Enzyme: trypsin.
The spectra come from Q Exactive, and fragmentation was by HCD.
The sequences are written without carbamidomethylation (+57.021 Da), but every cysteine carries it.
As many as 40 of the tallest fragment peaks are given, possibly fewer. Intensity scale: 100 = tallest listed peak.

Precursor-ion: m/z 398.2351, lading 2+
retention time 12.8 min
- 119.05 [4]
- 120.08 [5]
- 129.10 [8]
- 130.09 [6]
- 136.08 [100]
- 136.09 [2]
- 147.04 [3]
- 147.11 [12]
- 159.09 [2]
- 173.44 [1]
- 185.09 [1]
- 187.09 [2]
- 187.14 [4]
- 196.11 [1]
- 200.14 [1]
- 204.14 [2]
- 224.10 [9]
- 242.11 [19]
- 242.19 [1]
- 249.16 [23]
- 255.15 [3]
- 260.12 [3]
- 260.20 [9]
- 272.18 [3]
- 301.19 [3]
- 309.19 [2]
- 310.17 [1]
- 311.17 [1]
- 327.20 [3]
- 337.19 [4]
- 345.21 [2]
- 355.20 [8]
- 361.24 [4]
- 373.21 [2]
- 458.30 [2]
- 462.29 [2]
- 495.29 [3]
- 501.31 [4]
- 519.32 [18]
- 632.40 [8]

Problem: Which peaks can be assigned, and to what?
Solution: 129.10 -> y1-H2O, 130.09 -> y1-NH3, 136.08 -> imm Y, 147.11 -> y1, 242.11 -> int. GTT-H2O, 242.19 -> y2-H2O, 249.16 -> a2, 260.12 -> int. GTT, 260.20 -> y2, 361.24 -> y3, 373.21 -> int. LGTT, 462.29 -> y4, 501.31 -> y5-H2O, 519.32 -> y5, 632.40 -> y6

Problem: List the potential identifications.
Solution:
- YLGTTIK - 99%